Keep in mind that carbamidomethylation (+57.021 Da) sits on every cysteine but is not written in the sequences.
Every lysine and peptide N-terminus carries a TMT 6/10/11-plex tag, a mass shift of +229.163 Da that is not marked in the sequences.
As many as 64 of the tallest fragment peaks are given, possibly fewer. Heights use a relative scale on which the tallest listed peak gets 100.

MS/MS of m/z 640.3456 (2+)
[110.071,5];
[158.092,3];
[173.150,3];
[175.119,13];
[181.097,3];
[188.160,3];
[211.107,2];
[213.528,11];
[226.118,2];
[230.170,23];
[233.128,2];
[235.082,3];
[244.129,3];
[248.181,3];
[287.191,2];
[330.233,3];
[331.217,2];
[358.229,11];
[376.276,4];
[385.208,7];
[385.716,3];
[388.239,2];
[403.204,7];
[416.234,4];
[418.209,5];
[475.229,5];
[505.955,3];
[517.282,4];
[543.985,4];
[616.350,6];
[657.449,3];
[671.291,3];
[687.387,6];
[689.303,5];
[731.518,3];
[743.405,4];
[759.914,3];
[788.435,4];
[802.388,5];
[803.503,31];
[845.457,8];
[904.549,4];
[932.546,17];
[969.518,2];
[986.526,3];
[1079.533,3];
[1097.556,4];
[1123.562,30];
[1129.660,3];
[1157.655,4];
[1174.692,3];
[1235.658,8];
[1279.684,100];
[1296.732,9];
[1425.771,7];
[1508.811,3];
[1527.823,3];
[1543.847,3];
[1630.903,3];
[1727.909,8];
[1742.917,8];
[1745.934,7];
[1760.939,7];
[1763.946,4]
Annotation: 175.119 = y1 +R, 287.191 = b1 +G, 416.234 = b2 +E, 517.282 = b3 +T, 616.350 = b4 +V, 687.387 = b5 +A, 788.435 = b6 +T, 845.457 = b7 +G, 158.092 = y1-NH3, 418.209 = y3-NH3, 475.229 = y4-NH3, 388.239 = a2, 1279.684 = precursor, 230.170 = tag ion
Proposed sequence: GETVATGPYR [good, 90%]
Precursor mass error: -0.4 ppm
Intensity explained: 40%
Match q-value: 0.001
Taxon: Homo sapiens
Observed mass: 1278.677 Da
Order not fixed by the main ion series: P8-Y9

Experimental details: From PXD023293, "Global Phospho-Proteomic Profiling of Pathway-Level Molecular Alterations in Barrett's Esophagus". Sample species: Homo sapiens. Recorded for this sample: material: esophageal biopsy; multiplexed: Barrett's esophagus, paired adjacent normal and non-Barrett's control biopsies. Proteolysis: trypsin. Spectra were acquired on Q Exactive HF-X. Where isotope peaks gave a fragment's charge, it was converted to its singly charged m/z.